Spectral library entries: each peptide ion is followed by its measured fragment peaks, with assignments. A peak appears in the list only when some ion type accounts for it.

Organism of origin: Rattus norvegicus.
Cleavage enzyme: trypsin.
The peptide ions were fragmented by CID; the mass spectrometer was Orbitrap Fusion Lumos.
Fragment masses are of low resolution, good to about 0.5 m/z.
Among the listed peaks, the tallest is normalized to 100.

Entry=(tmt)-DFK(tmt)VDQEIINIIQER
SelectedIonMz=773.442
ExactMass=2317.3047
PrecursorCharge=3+
#M/Z	Rel. Int.	Ion
345.1	3.6	b(1)
532.5	100.0	b(5) 2+
545.3	3.7	y(4)
658.5	3.6	y(5)
660.8	20.4	b(7) 2+
717.5	14.7	b(8) 2+
755.5	8.5	y(6)-NH3
756.5	3.2	y(6)-NH3 M+1
767.7	8.1	precursor-H2O 3+
831.2	18.0	b(10) 2+
885.5	9.4	y(7)
886.5	5.1	y(7) M+1
887.8	16.1	b(11) 2+
987.7	8.1	y(14) 2+
998.6	7.1	y(8)
999.5	2.5	y(8) M+1
1127.7	3.4	y(9)
1255.8	27.5	y(10)
1256.8	14.6	y(10) M+1
1320.7	3.0	b(7)
Certainty: high, 99%

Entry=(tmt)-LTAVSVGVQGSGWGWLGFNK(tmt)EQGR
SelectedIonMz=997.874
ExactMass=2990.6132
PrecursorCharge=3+
#M/Z	Rel. Int.	Ion
444.3	19.1	b(2)
515.3	23.4	b(3)
614.4	32.5	b(4)
761.1	19.6	y(11) 2+
765.2	20.3	b(14) 2+
800.5	86.1	b(6)
857.5	35.6	b(7)
954.7	55.9	y(15) 2+
956.7	48.4	b(8)
957.8	27.6	b(8) M+1
960.6	39.2	y(6)
1068.2	30.5	y(17) 2+
1084.6	30.7	b(9)
1096.8	100.0	y(18) 2+
1146.4	29.7	y(19) 2+
1164.6	52.0	y(8)
1165.6	24.5	y(8) M+1
1189.9	74.6	y(20) 2+
1239.3	47.3	y(21) 2+
1274.9	25.1	y(22) 2+
1277.8	47.2	y(9)
1279.0	24.4	y(9) M+1
1317.0	35.6	b(21) 2+
1325.5	83.3	y(23) 2+
Certainty: high, 99%

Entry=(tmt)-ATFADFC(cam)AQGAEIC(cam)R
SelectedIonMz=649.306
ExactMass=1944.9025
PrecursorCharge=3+
#M/Z	Rel. Int.	Ion
335.2	29.1	y(2)
408.2	6.8	y(7)-H2O 2+
417.3	12.0	y(7) 2+
448.2	39.8	y(3)
449.3	11.6	y(3) M+1
452.7	10.1	y(8) 2+
521.9	34.3	b(7) 2+
532.8	16.2	y(9) 2+
557.4	63.4	b(8) 2+
577.3	54.2	y(4)
578.3	15.8	y(4) M+1
620.3	13.9	b(4)
621.4	33.2	b(9) 2+
631.3	9.9	y(5)-NH3
643.6	30.3	precursor-H2O 3+
685.5	100.0	b(11) 2+
705.4	84.6	y(6)
706.4	32.7	y(6) M+1
735.4	31.2	b(5)
736.4	15.8	b(5) M+1
750.2	67.3	b(12) 2+
833.4	26.9	y(7)
834.3	10.7	y(7) M+1
882.4	26.9	b(6)
883.4	11.6	b(6) M+1
886.5	11.4	b(14) 2+
904.3	15.0	y(8)
1042.5	14.2	b(7)
1043.5	8.6	b(7) M+1
Certainty: high, 99%

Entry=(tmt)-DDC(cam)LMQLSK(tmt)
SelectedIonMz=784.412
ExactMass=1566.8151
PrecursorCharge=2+
#M/Z	Rel. Int.	Ion
345.2	13.9	b(1)
376.2	25.2	y(1)
460.2	73.2	b(2)
463.3	39.2	y(2)
576.4	31.5	y(3)
592.3	6.6	a(3)
620.2	20.1	b(3)
686.4	7.4	y(4)-H2O
687.4	9.6	y(4)-NH3
704.5	36.6	y(4)
705.4	18.2	y(4) M+1
733.3	25.0	b(4)
734.3	6.7	b(4) M+1
775.5	76.9	precursor-H2O 2+
835.5	31.8	y(5)
836.4	16.1	y(5) M+1
864.4	36.7	b(5)
948.6	23.4	y(6)
992.4	52.2	b(6)
993.4	6.1	b(6) M+1
1077.5	6.3	a(7)
1091.6	5.6	y(7)-NH3
1105.5	40.9	b(7)
1108.6	100.0	y(7)
1109.6	6.6	y(7) M+1
1174.7	7.7	b(8)-H2O
1192.6	20.5	b(8)
1223.7	36.2	y(8)
Certainty: high, 99%

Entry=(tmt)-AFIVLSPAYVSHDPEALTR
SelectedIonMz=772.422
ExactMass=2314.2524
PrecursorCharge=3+
#M/Z	Rel. Int.	Ion
469.9	15.4	y(8) 2+
513.5	21.5	y(9) 2+
561.3	14.6	b(3)
562.4	6.7	b(3) M+1
660.4	30.7	b(4)
661.4	8.4	b(4) M+1
686.4	79.6	y(6)
687.4	22.6	y(6) M+1
719.5	7.9	y(13)-H2O 2+
728.4	29.5	y(13) 2+
801.4	22.2	y(7)
802.3	10.5	y(7) M+1
815.7	100.0	b(13) 2+
842.6	19.2	b(6)-H2O
860.6	39.6	b(6)
861.6	23.1	b(6) M+1
877.9	8.6	y(16) 2+
928.7	8.3	b(15) 2+
938.5	25.2	y(8)
939.5	10.4	y(8) M+1
1025.5	41.1	y(9)
1026.5	20.2	y(9) M+1
1028.6	17.7	b(8)
1029.7	11.1	b(8) M+1
1062.1	7.1	b(18)-H2O 2+
1124.6	10.2	y(10)
1191.7	8.0	b(9)
1290.8	8.9	b(10)
Certainty: high, 99%

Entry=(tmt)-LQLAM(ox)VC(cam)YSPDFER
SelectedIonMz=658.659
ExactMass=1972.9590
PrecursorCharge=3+
#M/Z	Rel. Int.	Ion
451.3	82.4	y(3) or b(6) 2+
457.1	16.8	y(7) 2+
471.4	13.8	b(2)
531.2	54.6	b(7) 2+
537.2	32.4	y(8) 2+
584.3	30.9	b(3)
585.2	7.5	b(3) M+1
586.8	26.4	y(9) 2+
612.7	21.8	b(8) 2+
663.2	7.9	y(5)
750.2	100.0	y(6)
751.3	11.9	y(6) M+1
802.3	51.4	b(5)
803.2	10.5	b(5) M+1
895.3	6.2	y(7)-H2O
901.4	43.0	b(6)
902.5	11.6	b(6) M+1
913.3	81.7	y(7)
914.3	18.0	y(7) M+1
1061.5	10.8	b(7)
1062.6	6.2	b(7) M+1
1073.4	26.0	y(8)
1172.4	16.4	y(9)
Certainty: high, 99%